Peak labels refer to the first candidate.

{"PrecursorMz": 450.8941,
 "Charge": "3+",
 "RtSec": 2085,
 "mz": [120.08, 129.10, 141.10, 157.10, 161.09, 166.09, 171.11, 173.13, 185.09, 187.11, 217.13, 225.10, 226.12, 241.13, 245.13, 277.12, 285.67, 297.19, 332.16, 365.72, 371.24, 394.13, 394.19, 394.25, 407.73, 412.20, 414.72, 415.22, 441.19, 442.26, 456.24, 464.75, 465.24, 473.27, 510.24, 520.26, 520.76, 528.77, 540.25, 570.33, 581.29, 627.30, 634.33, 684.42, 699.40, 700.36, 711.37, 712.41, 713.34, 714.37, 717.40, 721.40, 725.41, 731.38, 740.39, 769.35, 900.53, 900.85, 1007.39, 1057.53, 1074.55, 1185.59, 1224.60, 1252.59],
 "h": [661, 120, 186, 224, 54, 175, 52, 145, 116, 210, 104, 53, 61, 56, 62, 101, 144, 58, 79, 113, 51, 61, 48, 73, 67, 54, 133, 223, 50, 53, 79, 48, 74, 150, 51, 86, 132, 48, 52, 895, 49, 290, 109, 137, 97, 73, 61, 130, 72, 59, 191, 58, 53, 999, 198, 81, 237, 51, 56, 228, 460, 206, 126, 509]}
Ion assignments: {"y1": 166.09, "b3": 371.24, "b7 2+": 407.73, "b8 2+": 464.75, "b9": 1057.53, "b10": 1185.59, "y2-NH3": 277.12, "b2-NH3": 241.13, "b6-NH3": 740.39, "b8-NH3 2+": 456.24, "b9-H2O 2+": 520.26, "b9-NH3 2+": 520.76, "imm F": 120.08}
Peptide matches:
#1 TRLKEEGNEQF - secure
Mods: none | Formula: C57H91N17O21 | Calculated mass: 1349.6575 Da | Precursor mass error: +2.2 ppm | Cleavages seen: 5 of 10 | Precursor neutral mass: 1349.660 Da

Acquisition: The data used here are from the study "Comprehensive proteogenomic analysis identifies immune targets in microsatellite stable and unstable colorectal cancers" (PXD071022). The sample was sourced from Homo sapiens. Sample conditions: material: primary tumor tissue (colon); clinical group: colorectal adenocarcinoma; extract: HLA class I peptides (W6/32 immunoprecipitation). Note that the peptides were measured with no protease digestion. MS used: Orbitrap Ascend.